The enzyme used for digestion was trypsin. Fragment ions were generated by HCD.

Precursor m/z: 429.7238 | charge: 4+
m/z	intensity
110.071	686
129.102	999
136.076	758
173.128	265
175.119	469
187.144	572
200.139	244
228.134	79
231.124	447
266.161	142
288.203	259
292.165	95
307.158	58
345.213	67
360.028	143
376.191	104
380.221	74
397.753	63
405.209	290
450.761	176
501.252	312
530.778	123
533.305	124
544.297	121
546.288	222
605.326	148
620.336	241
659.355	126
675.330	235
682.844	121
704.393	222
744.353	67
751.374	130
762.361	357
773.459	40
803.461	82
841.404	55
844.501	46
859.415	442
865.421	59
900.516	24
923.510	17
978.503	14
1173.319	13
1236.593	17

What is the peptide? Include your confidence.
TLHKEELNMSKTER
Probability: 99%
Alternatives: none close

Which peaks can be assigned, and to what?
175.119: y1
405.209: y3
533.305: y4
620.336: y5
751.374: y6
376.191: y6++
865.421: y7
978.503: y8
1236.593: y10
682.844: y11++
501.252: y12+++
187.144: a2
110.071: imm H

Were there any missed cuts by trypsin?
n = 2; after K4 and K11.

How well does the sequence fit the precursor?
Error in ppm: -0.7 (calculated m/z 429.7241).

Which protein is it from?
Deubiquitinating protein VCPIP1 (VCPIP1, Q96JH7), residues 701 to 714.